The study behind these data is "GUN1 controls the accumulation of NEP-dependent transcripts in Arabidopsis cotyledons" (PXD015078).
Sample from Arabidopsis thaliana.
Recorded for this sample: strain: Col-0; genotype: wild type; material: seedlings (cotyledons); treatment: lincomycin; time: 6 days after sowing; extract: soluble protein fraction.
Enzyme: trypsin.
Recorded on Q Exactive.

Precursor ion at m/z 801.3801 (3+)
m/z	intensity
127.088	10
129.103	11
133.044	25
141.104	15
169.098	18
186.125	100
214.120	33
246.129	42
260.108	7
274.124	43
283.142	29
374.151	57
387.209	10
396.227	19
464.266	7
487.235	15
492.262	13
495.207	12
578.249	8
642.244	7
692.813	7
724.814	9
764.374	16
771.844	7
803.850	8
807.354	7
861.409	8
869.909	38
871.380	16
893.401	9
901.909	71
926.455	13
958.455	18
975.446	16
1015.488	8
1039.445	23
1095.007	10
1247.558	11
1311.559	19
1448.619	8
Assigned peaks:
- 495.207: y4
- 642.244: y5
- 1039.445: y10
- 1311.559: y13
- 1448.619: y14
- 724.814: y14^2+
- 803.850: y16^2+
- 901.909: y18^2+
- 958.455: y19^2+
- 1095.007: y21^2+
- 214.120: b2
- 374.151: b3
- 487.235: b4
- 129.103: y1-H2O
- 578.249: y5-CH4SO
- 807.354: y8-CH4SO
- 975.446: y10-CH4SO
- 1247.558: y13-CH4SO
- 692.813: y14-CH4SO^2+
- 771.844: y16-CH4SO^2+
- 869.909: y18-CH4SO^2+
- 893.401: y18-NH3^2+
- 926.455: y19-CH4SO^2+
- 186.125: a2
- 141.104: internal PA-CO
- 169.098: internal PA
- 246.129: internal C(cam)I-CO
- 260.108: internal VC(cam)
- 274.124: internal C(cam)I
- 283.142: internal NPA
- 387.209: internal C(cam)II
- 492.262: internal PVSAH
- 133.044: immonium C(cam)
Assignment: NVC(cam)IIPVSAHGTNPASAAM(ox)C(cam)GMK
Reliability: very likely, 85%
Lower-ranked matches: none
Mods: carbamidomethylation on C3, oxidation on M19 and carbamidomethylation on C20 | Molecular formula: C98H164N30O32S4 | Calculated mass: 2401.1011 Da | Intensity explained: 89% | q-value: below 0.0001 | Precursor neutral mass: 2401.118 Da | Order taken from the database: N1-V2, P6-V7, S8-A9, G11-N13, P14-A18, C20-K23